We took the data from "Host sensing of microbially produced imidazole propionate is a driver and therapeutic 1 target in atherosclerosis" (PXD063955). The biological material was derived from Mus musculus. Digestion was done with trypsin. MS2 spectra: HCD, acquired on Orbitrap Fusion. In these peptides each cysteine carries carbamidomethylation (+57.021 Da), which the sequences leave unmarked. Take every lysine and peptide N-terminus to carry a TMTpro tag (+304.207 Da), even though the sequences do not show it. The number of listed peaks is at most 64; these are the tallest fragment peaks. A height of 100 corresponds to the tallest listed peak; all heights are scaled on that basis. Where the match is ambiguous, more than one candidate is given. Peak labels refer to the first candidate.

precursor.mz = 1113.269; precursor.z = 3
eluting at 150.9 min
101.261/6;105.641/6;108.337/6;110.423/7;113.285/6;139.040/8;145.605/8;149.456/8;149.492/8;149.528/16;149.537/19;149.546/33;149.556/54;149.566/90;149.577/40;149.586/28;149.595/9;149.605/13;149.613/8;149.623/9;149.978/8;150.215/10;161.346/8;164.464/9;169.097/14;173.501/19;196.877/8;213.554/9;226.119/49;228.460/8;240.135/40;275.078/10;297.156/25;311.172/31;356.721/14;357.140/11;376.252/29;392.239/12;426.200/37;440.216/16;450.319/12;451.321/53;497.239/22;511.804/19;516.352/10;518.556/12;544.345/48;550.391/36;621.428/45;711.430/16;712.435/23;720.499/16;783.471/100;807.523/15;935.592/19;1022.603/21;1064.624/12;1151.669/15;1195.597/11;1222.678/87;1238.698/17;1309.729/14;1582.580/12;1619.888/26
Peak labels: 451.321 (y1+), 550.391 (y2+), 621.428 (y3+), 720.499 (y4+), 807.523 (y5+), 935.592 (y6+), 1064.624 (y7+), 1151.669 (y8+), 1238.698 (y9+), 1309.729 (y10+), 1619.888 (y14+), 376.252 (b1+), 544.345 (b3+), 712.435 (b5+), 783.471 (b6+), 1022.603 (b9+), 1222.678 (b11+), 516.352 (a3+), 169.097 (int(PA)), 226.119 (int(PQ)), 240.135 (int(APA)), 297.156 (int(PQA)), 311.172 (int(APAA)), 426.200 (int(AEPQ)), 440.216 (int(PAAAE)), 497.239 (int(PQAEA))
Sequences that fit:
1. APAPAAPAAAEPQAEAPAAAASSEQSVAVK (prob. 0.99)
Formula: C133[13C]14H239N35[15N]4O48; Share of listed intensity explained: 58%; From protein: Brain acid soluble protein 1 (Basp1, Q91XV3); Organism: Mus musculus; Residues the ladder does not order: P2-A3, P4-A5, P7-A9, A10-E11, P12-A16, P17-A20